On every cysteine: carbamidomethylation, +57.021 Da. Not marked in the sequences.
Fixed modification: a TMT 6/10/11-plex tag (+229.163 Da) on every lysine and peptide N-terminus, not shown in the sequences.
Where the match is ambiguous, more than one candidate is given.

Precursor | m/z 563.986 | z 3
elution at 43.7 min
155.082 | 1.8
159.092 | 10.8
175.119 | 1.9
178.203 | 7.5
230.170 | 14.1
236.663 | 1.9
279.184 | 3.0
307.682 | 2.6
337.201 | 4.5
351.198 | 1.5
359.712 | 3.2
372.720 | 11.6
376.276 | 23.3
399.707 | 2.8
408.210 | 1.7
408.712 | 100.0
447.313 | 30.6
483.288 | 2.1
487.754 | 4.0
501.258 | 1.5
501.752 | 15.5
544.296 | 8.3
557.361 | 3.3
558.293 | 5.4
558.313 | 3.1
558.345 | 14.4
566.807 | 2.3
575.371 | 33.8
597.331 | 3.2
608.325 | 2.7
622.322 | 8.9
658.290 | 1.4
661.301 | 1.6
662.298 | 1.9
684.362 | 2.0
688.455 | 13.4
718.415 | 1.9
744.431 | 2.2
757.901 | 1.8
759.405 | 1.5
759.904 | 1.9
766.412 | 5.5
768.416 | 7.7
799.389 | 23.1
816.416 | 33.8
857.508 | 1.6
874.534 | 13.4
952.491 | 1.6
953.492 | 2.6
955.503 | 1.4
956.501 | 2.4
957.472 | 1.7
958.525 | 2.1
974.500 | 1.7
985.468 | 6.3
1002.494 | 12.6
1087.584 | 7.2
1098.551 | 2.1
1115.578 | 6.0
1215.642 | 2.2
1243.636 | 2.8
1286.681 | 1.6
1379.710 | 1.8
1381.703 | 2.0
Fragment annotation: b5²⁺ (408.712); y3 (575.371); b5 (816.416); y2 (447.313); y1 (376.276); b5-NH3 (799.389); b6²⁺ (501.752); y3-NH3 (558.345); whole tag (230.170); y4 (688.455); y5 (874.534); b6 (1002.494); imm(W) (159.092); b8²⁺ (622.322); a7 (1087.584); b6-NH3 (985.468); b7 (1115.578); b7²⁺ (558.293); y3-H2O (557.361); b3-NH3 (597.331); parent-NH3³⁺ (558.313); b5-H2O²⁺ (399.707); b8 (1243.636); b3²⁺ (307.682); a8 (1215.642); b2-NH3 (483.288); b7-NH3 (1098.551); b4-NH3 (684.362); a6 (974.500); y5-NH3 (857.508); b4²⁺ (351.198)
Candidate: RNNSDWLQAK
Match probability: 0.99
Molecular formula: C68[13C]8H122N20[15N]2O21 | Cleavages seen: 7 of 9 | From protein: NAD-capped RNA hydrolase NUDT12 (Nudt12, Q9DCN1) | Species: Mus musculus | Neutral mass: 1688.936 Da

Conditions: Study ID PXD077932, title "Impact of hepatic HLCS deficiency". Biological source: Mus musculus. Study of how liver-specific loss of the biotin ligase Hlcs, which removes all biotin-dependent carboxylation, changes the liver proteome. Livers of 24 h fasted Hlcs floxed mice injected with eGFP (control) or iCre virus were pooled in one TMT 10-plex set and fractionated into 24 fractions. The sample: run type: fraction series; material: liver; genotype: Hlcs floxed; time: 24 h fasted; tmt mix: eGFP-injected control and iCre-injected Hlcs liver knockout; fraction: 5. The sample was digested using trypsin. Spectra were recorded on Orbitrap Fusion Lumos using HCD fragmentation.